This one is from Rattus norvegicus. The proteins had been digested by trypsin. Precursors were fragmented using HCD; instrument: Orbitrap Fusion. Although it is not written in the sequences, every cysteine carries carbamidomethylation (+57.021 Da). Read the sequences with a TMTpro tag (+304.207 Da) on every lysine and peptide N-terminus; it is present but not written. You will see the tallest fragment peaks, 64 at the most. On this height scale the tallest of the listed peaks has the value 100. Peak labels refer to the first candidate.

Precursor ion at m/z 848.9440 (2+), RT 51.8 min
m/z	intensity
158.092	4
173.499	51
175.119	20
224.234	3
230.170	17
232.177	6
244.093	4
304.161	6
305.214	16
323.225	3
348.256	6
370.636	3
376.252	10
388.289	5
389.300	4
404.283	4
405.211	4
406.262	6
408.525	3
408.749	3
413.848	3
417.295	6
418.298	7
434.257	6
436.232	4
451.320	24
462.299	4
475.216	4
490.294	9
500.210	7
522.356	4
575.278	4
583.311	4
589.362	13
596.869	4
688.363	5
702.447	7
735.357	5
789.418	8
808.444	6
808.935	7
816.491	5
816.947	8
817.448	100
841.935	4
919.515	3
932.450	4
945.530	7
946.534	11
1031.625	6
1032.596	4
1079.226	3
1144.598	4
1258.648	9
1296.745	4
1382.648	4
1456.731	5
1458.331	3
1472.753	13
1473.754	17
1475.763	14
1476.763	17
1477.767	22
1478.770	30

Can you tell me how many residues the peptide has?
Residue count: 12.

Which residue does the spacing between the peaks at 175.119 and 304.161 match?
Observed 129.042, residue mass 129.043, matched to glutamate (E).

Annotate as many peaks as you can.
  158.092 y1-NH3
  175.119 y1
  304.161 y2
  305.214 intact tag
  348.256 a1
  376.252 b1
  405.211 y3
  462.299 a2
  475.216 y4-NH3
  490.294 b2
  575.278 y5-CH4SO
  589.362 b3
  688.363 y6-CH4SO
  702.447 b4
  816.491 b5
  816.947 parent-CH4SO(2+)
  945.530 b6

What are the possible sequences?
ANVINEIM[+15.9949]STER (confidence 99%)

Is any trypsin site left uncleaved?
None present.

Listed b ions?
b1, b2, b3, b4, b5 and b6.

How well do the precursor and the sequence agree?
The mass error is -3.0 ppm, as the calculated m/z is 848.9466.